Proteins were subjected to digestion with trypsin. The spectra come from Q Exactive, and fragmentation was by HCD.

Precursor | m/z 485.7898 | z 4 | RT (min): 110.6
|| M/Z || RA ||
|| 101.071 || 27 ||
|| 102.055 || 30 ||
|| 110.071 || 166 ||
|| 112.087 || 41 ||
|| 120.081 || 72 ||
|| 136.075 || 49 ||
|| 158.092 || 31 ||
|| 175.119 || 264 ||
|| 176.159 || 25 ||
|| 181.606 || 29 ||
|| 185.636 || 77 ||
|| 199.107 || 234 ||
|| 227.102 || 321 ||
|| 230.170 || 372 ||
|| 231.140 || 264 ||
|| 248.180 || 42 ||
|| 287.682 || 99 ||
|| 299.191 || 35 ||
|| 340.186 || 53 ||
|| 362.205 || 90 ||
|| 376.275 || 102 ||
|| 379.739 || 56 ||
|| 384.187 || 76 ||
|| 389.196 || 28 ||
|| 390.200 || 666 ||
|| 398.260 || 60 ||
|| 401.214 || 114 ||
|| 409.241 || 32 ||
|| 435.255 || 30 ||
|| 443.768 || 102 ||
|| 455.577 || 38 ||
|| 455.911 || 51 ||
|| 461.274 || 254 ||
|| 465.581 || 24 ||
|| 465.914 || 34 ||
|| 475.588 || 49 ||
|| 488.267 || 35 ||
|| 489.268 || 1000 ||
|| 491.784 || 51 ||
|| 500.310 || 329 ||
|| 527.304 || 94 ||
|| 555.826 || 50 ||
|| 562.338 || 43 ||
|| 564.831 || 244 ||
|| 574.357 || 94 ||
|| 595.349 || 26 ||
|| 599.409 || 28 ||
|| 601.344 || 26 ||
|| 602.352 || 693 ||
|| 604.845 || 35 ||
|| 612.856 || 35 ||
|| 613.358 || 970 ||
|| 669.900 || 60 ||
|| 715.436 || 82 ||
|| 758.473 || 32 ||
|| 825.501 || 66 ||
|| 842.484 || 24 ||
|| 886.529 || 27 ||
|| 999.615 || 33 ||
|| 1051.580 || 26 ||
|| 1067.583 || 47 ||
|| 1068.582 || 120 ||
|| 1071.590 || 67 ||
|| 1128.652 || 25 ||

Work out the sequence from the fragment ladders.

The neutral mass is 1939.130 Da for the 4+ precursor at m/z 485.7898.

y series, C-terminal end first, starting from the mass of water plus a proton (19.018):
y1 175.119: +156.101 = R
y3 401.214: +226.095 = a gap (could be E + P, in either order)
y4 758.473: +357.259 = K(+229.16)
y5 886.529: +128.056 = Q
y6 999.615: +113.086 = L/I
y7 1128.652: +129.037 = E
Delta (MH+ - last y): 811.49 = a stretch of undetermined residues

b-ion series, N-terminus onward, starting at 1.007 (a proton):
b1 390.200: +389.193 = C(+57.02) with the terminal +229.16
b2 489.268: +99.068 = V
b3 602.352: +113.084 = L/I
b4 715.436: +113.084 = L/I

Between the cleavages of b 715.436 and y 1128.652, by the precursor mass: 97.06 = P

The steps fix (+229.16)-C(+57.02)VLLPELQK(+229.16)[226.095 Da]R, where a mass stands for residues that they leave open. Mass does not tell L from I, so L stands for either.

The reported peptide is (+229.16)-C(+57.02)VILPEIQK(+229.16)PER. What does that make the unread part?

226.095 Da is PE, whose residues add up to 226.095.
The peptide's calculated mass is 1939.133 Da.

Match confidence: firm
Marked peaks: 489.268 (b2), 613.358 (y8²⁺), 602.352 (b3), 390.200 (b1), 230.170 (cleaved tag), 500.310 (y6²⁺), 227.102 (int(PE)), 175.119 (y1), 461.274 (a2), 564.831 (y7²⁺), 199.107 (int(PE-CO)), 401.214 (y3), 443.768 (y5²⁺), 574.357 (a3), 362.205 (a1), 715.436 (b4), 384.187 (y3-NH3), 825.501 (int(PEIQK(+229.16))), 669.900 (y9²⁺), 379.739 (y4²⁺), 340.186 (int(LPE)), 555.826 (y7-H2O²⁺), 112.087 (imm. R-NH3), 604.845 (y8-NH3²⁺), 999.615 (y6), 758.473 (y4), 409.241 (y8³⁺), 158.092 (y1-NH3), 102.055 (imm. E), 435.255 (y5-NH3²⁺), 599.409 (int(IQK(+229.16))), 886.529 (y5), 101.071 (imm. Q), 1128.652 (y7)